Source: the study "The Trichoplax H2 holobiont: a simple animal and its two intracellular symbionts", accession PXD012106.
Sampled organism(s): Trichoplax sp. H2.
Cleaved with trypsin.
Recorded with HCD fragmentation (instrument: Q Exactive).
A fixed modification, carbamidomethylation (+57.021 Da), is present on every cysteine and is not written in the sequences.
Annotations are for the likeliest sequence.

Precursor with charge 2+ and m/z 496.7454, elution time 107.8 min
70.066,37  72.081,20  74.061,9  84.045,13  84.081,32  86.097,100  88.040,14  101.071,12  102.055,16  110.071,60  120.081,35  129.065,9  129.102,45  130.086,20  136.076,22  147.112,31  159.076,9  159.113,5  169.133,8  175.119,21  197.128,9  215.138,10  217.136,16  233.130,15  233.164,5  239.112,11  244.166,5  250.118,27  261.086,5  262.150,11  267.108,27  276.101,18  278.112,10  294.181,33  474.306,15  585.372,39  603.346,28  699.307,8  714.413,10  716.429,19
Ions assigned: 147.11: y1, 294.18: y2, 267.11: b2, 699.31: b6, 129.10: y1-H2O, 130.09: y1-NH3, 239.11: a2, 84.05: immonium E-H2O, 84.08: immonium K-NH3, 86.10: immonium L/I, 88.04: immonium D, 102.06: immonium E, 110.07: immonium H, 120.08: immonium F
Assignment: HEIFGDFK (confidence 90%)
Modifications: none | Molecular formula: C47H65N11O13 | Monoisotopic mass: 991.4763 Da | Intensity explained: 53% | Backbone bonds with an ion: 3 of 7 | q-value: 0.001 | Measured neutral mass: 991.476 Da